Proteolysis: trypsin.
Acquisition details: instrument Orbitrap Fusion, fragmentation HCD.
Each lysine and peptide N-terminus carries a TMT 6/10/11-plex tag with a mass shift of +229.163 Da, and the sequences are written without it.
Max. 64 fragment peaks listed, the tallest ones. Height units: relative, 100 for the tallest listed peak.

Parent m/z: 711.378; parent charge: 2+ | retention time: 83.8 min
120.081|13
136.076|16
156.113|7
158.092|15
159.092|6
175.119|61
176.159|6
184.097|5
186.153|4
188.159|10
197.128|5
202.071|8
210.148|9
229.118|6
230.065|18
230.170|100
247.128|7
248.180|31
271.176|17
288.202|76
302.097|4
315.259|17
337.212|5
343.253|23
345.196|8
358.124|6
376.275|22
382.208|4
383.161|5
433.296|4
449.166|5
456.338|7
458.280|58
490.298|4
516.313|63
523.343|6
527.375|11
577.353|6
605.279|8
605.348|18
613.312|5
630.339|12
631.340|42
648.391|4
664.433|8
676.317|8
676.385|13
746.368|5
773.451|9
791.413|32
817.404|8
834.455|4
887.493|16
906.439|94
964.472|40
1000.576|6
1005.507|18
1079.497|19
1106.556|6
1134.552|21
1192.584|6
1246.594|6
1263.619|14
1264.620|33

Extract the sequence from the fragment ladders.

Charge 2+ and m/z 711.378 put the neutral mass of the precursor at 1420.741 Da.

y ladder, read from the C-terminal end, beginning with water plus a proton (19.018):
y1 175.119: +156.101 = R
y2 288.202: +113.083 = L/I
y4 516.313: +228.111 = a gap (could be D + L/I, or E + V, or M + P, in either order)
y5 631.340: +115.027 = D
y6 746.368: +115.028 = D
y7 817.404: +71.036 = A
y8 964.472: +147.068 = F
y9 1079.497: +115.025 = D
Whole peptide (MH+) minus the last y ion: 342.25 = L/I with the terminal +229.16

b-ion ladder, read starting at the N-terminus, from a single proton (1.007):
b1 343.253: +342.246 = L/I with the terminal +229.16
b2 458.280: +115.027 = D
b3 605.348: +147.068 = F
b4 676.385: +71.037 = A
b5 791.413: +115.028 = D
b6 906.439: +115.026 = D
b7 1005.507: +99.068 = V
b8 1134.552: +129.045 = E
Subtract the last b ion from the whole peptide (MH+, less water): 269.19 = a gap (could be L/I + R, in either order)

So the match is LDFADDVELR, and its mass works out to 1420.740 Da. The steps do not tell L from I, so the letters chosen there are not shown by the ladders.

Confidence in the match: confident, 99%
Assignments: Imm-F at 120.081, y1-NH3 at 158.092, y1 at 175.119, internal VE at 229.118, tag ion at 230.170, y2-NH3 at 271.176, y2 at 288.202, internal ADD at 302.097, a1 at 315.259, b1 at 343.253, internal DFAD at 449.166, b2 at 458.280, y4 at 516.313, a3 at 577.353, b3 at 605.348, y5 at 631.340, a4 at 648.391, b4 at 676.385, y6 at 746.368, b5 at 791.413, y7 at 817.404, b6 at 906.439, y8 at 964.472, b7 at 1005.507, y9 at 1079.497, a8 at 1106.556, b8 at 1134.552